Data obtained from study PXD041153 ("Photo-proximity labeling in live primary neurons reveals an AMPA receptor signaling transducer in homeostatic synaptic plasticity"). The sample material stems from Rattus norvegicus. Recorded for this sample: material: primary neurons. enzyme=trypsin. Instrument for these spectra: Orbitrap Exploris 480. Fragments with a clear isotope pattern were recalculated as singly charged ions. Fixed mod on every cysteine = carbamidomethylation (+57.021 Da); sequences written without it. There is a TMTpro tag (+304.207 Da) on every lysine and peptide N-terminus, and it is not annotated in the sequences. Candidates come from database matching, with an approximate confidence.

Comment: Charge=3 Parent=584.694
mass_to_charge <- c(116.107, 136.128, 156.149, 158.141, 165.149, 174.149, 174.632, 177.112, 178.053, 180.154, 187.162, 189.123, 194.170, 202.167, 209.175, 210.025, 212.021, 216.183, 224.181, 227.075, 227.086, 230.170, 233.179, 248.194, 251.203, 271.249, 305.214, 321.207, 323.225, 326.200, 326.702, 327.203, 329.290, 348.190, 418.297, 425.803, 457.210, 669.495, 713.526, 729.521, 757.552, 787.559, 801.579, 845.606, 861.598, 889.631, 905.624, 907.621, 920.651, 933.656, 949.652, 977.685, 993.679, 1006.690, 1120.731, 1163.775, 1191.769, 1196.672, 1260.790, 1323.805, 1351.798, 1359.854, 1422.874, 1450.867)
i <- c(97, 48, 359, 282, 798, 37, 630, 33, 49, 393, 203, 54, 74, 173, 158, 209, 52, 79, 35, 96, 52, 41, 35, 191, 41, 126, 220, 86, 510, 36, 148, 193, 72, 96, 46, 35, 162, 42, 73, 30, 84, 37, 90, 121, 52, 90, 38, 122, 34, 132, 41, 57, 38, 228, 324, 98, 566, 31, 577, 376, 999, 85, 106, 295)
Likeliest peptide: IKGVGGACVLVA
Confidence in the match: 0.99
PTMs: only the fixed ones
Chemical formula: C66[13C]14H140N16[15N]4O20S
Theoretical neutral mass: 1751.0625 Da
Explained intensity: 32%
Cleavages seen: 9 of 11
Residues whose order the peaks leave open: V11-A12
Annotated peaks:
y2 +VA 189.123
b1 +I 418.297
b2²⁺ +K 425.803
b3 +G 907.621
b4 +V 1006.690
b6 +GG 1120.731
b7 +A 1191.769
b8 +C 1351.798
b9 +V 1450.867
a7 1163.775
a8 1323.805
a9 1422.874
intact tag 305.214